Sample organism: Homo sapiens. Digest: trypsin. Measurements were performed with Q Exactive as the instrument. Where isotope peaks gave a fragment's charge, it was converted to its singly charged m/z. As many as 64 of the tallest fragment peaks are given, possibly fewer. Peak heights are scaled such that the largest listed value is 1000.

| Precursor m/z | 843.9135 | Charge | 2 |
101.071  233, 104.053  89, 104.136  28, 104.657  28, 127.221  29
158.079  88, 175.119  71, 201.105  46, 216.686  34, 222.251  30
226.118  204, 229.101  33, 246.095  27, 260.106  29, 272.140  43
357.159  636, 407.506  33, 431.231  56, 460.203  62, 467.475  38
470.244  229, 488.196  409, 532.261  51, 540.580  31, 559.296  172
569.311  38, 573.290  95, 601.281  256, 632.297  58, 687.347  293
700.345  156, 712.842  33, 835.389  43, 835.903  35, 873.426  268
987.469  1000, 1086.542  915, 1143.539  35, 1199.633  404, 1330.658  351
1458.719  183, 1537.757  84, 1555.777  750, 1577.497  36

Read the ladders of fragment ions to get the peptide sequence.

Taking the precursor at m/z 843.9135 with its charge of 2+, we get a neutral mass of 1685.812 Da.

y ladder from the C-terminus, baseline water + proton = 19.018:
y1 175.119: +156.101 = R
y3 431.231: +256.112 = tentatively Q + Q
y4 559.296: +128.065 = Q
y5 687.347: +128.051 = Q
y6 873.426: +186.079 = W
y7 987.469: +114.043 = N
y8 1086.542: +99.073 = V
y9 1199.633: +113.091 = L/I
y10 1330.658: +131.025 = M
y11 1458.719: +128.061 = Q
y12 1555.777: +97.058 = P
What remains between the final y ion and the whole peptide (MH+)? 131.04 = M

b ions in order from the N-terminus, measured from a proton (1.007):
b2 229.101: +228.094 = a gap that could be D + L/I, or E + V, or M + P, or N + N
b3 357.159: +128.058 = Q
b4 488.196: +131.037 = M
b5 601.281: +113.085 = L/I
b6 700.345: +99.064 = V

Together the steps give MPQMLVNWQQ<gap 256.112>R, with each open stretch written as its mass. L is written for L/I.

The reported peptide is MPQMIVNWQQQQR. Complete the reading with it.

Gap 256.112 -> QQ (256.117)
Peptide mass: 1685.813 Da (calculated).

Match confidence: firm
Interpreted peaks: y7 987.469; y8 1086.542; y12 1555.777; b3 357.159; b4 488.196; y9 1199.633; y10 1330.658; y5 687.347; y6 873.426; b5 601.281; imm. Q 101.071; PQMI internal 470.244; PQ internal 226.118; y11 1458.719; y4 559.296; b6 700.345; a5 573.290; imm. M 104.053; y1 175.119; a4 460.203; y3 431.231; a2 201.105; precursor-NH3++ 835.389; PQMIV internal 569.311; b2 229.101; QM internal 260.106